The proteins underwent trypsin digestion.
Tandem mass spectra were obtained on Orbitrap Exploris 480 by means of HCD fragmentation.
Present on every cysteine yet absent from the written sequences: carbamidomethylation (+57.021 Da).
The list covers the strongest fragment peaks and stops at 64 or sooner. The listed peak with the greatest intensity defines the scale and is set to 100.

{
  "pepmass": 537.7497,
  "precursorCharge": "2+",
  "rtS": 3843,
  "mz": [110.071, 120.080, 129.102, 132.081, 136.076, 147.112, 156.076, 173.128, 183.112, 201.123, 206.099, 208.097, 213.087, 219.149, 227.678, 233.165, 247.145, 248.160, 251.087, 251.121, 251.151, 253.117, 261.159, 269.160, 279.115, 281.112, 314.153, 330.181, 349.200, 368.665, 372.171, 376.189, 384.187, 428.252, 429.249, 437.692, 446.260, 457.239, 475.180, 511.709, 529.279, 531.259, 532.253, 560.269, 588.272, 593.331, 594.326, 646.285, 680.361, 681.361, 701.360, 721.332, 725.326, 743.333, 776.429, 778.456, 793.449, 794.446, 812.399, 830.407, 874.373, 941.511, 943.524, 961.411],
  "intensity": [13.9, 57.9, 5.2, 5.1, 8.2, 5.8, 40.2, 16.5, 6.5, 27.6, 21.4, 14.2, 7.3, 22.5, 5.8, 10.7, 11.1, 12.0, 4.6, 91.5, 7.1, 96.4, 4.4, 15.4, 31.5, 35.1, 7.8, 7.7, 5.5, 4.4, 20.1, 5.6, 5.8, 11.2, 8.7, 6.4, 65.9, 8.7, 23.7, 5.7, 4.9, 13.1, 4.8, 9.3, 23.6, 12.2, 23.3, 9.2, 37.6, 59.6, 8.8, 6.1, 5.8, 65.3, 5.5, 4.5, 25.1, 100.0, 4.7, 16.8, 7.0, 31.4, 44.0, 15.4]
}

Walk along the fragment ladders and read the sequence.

A precursor at m/z 537.7497 with charge 2+ means a neutral mass of 1073.485 Da.

The y ions, taken from the C-terminus, build up from water plus a proton (19.018):
y1 156.076: +137.058 = H
y2 269.160: +113.084 = L/I
y3 384.187: +115.027 = D
y4 531.259: +147.072 = F
y5 646.285: +115.026 = D
y6 743.333: +97.048 = P
y7 874.373: +131.040 = M
y8 961.411: +87.038 = S
Intact peptide (MH+) less the final y ion: 113.08 = L/I

Matched to ISMPDFDLH, 1073.485 Da calc. The steps do not tell L from I, so the letters chosen there are not shown by the ladders.

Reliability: near certain
Peak annotations: 743.333 = y(6); 120.080 = immonium F; 156.076 = y(1); 201.123 = b(2); 475.180 = int PDFD; 372.171 = y(6)++; 173.128 = a(2); 269.160 = y(2); 961.411 = y(8); 110.071 = immonium H; 531.259 = y(4); 646.285 = y(5); 314.153 = b(3)-H2O; 251.151 = y(2)-H2O; 874.373 = y(7); 183.112 = b(2)-H2O; 437.692 = y(7)++; 384.187 = y(3); 725.326 = y(6)-H2O